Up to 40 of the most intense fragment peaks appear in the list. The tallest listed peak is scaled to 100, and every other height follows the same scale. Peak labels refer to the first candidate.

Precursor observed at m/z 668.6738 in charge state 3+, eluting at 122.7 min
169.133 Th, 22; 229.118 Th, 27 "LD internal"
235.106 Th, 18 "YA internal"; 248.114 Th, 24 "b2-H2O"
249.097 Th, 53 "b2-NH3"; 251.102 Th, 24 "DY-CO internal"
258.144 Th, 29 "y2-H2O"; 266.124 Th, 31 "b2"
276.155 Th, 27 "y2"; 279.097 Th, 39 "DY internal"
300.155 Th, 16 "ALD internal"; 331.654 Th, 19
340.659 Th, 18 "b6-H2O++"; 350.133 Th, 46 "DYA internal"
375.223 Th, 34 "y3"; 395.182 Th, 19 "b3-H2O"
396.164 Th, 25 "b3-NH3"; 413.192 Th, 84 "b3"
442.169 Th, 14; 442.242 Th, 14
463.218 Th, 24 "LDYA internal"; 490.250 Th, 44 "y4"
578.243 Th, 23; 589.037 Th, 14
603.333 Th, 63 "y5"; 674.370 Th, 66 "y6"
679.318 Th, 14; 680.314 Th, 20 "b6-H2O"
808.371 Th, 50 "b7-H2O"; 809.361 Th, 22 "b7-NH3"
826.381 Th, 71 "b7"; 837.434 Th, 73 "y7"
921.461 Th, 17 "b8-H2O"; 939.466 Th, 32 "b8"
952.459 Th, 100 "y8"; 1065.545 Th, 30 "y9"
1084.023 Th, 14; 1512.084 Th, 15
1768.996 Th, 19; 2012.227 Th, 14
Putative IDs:
* QHFPSTQLLDYALDVEK 0.99
Mods: none; Chemical formula: C91H138N22O29; Theoretical neutral mass: 2003.0000 Da; Error: -0.2 ppm; Matched intensity: 86%; Taxon: Sparus aurata; Order taken from the database: Q1-H2, P4-Q7, E16-K17

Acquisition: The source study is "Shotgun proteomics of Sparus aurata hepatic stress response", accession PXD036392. The biological material was derived from Sparus aurata. The digesting enzyme was trypsin. The spectra were recorded on Q Exactive.